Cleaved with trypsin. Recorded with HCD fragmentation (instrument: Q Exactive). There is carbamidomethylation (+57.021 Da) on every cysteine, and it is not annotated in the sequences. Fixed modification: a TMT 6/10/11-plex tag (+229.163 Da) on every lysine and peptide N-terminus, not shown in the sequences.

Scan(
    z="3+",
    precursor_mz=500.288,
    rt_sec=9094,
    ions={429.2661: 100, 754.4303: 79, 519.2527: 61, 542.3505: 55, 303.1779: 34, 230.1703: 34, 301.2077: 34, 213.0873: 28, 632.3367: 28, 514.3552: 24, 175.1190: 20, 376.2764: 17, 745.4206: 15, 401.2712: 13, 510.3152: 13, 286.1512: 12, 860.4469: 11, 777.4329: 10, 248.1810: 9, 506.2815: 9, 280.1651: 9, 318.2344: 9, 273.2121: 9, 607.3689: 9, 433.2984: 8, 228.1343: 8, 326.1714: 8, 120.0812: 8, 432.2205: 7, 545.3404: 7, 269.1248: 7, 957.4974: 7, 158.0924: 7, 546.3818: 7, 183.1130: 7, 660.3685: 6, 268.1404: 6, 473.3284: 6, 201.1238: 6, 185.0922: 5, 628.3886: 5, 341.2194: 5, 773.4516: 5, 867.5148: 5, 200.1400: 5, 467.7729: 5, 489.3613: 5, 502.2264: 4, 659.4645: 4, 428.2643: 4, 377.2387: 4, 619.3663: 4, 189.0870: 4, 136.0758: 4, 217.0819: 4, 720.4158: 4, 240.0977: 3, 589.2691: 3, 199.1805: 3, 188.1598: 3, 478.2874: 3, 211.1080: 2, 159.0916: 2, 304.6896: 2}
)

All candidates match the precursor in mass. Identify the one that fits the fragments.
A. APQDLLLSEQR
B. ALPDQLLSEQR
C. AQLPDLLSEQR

Candidate C.

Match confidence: very strong, 99%
Marked peaks:
mz,ion
158.0924,y(1)-NH3
175.1190,y(1)
183.1130,LS-H2O internal
185.0922,PD-CO internal
189.0870,SE-CO internal
201.1238,LS internal
213.0873,PD internal
217.0819,SE internal
230.1703,cleaved tag
273.2121,a(1)
286.1512,y(2)-NH3
301.2077,b(1)
303.1779,y(2)
326.1714,LPD internal
401.2712,a(2)
429.2661,b(2)
432.2205,y(3)
502.2264,y(4)-NH3
514.3552,a(3)
519.2527,y(4)
542.3505,b(3)
632.3367,y(5)
745.4206,y(6)
754.4303,b(5)
860.4469,y(7)
867.5148,b(6)
957.4974,y(8)